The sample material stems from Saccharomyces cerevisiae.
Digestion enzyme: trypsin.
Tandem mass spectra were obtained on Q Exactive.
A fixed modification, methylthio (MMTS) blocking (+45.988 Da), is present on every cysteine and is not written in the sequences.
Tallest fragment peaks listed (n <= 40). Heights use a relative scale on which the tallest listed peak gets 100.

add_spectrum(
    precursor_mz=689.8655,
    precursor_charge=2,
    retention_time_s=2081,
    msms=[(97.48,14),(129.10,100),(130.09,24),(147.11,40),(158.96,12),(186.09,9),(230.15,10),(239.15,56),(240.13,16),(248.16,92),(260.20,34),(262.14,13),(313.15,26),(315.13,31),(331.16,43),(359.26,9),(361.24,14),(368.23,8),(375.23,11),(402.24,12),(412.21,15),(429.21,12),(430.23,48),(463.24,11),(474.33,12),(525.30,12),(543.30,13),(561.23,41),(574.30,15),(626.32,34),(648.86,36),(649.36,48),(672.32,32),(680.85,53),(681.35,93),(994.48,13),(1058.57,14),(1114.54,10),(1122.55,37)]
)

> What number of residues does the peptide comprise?
The peptide is 11 residues long.

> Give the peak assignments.
y1 = 147.11, y2 = 248.16, y3 = 361.24, y4 = 474.33, y8 = 994.48, y1-H2O = 129.10, y1-NH3 = 130.09, y2-H2O = 230.15, y9-CH4SO = 1058.57, b2-H2O = 239.15, b2-NH3 = 240.13, b3-NH3 = 368.23, b9-NH3 = 1114.54, parent-H2O²⁺ = 680.85, parent-NH3²⁺ = 681.35

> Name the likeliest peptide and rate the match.
QKKEEM[Oxidation]DLITK - firm